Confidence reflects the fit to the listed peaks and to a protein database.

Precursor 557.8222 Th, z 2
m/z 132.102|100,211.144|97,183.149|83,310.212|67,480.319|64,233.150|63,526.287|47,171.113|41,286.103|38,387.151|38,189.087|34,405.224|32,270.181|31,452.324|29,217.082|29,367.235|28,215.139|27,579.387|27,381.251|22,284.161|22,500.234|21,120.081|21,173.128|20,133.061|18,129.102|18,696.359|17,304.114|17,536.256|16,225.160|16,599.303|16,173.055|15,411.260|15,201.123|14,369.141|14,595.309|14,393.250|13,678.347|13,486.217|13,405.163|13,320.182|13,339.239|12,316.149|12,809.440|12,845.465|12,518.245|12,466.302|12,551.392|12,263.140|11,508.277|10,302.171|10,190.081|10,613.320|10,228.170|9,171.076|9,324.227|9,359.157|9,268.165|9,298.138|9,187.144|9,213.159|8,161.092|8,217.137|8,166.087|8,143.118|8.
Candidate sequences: {"LGVPIVTDSTL": "secure, 99%"}
Monoisotopic mass: 1113.6281 Da; Precursor error: +1.5 ppm; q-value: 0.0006; Observed mass: 1113.630 Da; Peptide ends: one end was not made by the enzyme; Residues whose order the peaks leave open: L1-G2, T7-D8
Peak labels: y1 = 132.102; a2 = 143.118; b2 = 171.113; y2-H2O = 215.139; y2 = 233.150; b3 = 270.181; internal TDS-H2O = 286.103; internal VTD-H2O = 298.138; y3-H2O = 302.171; internal TDS = 304.114; internal VPI = 310.212; internal VTD = 316.149; y3 = 320.182; a4 = 339.239; b4 = 367.235; internal TDST = 405.163; internal PIVT = 411.260; a5 = 452.324; b5 = 480.319; y5-H2O = 518.245; internal PIVTD = 526.287; y5 = 536.256; a6 = 551.392; b6 = 579.387; internal PIVTDS = 613.320; y8 = 845.465

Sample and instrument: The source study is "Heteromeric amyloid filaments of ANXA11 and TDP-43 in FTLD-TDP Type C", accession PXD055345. Sample source (organism): Homo sapiens. Conditions of this sample: material: prefrontal cortex, sarkosyl-insoluble filament extract; clinical group: FTLD-TDP type C; extract: sarkosyl-insoluble, chymotrypsin digest; fraction: 3. Protein cleavage by chymotrypsin. Note that the data were acquired on Q Exactive Plus with HCD fragmentation.